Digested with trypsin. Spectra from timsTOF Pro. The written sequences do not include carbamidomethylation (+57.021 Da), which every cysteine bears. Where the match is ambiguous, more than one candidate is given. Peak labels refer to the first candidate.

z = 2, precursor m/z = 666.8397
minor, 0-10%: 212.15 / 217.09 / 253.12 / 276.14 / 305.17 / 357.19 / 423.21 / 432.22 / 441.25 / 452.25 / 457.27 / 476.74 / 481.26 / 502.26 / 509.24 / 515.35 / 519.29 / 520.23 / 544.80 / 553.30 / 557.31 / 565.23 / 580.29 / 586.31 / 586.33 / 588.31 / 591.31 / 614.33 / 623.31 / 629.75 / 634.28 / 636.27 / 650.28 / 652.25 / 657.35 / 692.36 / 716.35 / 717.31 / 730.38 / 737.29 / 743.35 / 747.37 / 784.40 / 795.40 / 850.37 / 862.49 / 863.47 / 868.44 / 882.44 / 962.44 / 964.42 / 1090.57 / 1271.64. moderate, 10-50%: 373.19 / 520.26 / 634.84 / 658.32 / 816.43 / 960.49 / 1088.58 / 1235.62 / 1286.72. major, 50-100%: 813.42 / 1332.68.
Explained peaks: 452.25 y(4); 553.30 y(5); 813.42 y(7); 960.49 y(8); 1088.58 y(9); 544.80 y(9)^2; 1235.62 y(10); 373.19 b(3); 520.26 b(4); 795.40 y(7)-H2O; 634.84 precursor-CH4SO^2; 1332.68 precursor; 423.21 internal M[Oxidation]KF; 509.24 internal FPYT
Suggested sequence: PM[Oxidation]KFPYTFSAK
P(correct): 0.99
Mods: oxidation on M2; Calculated mass: 1331.6584 Da; Precursor mass error: +4.8 ppm; Share of listed intensity explained: 51%; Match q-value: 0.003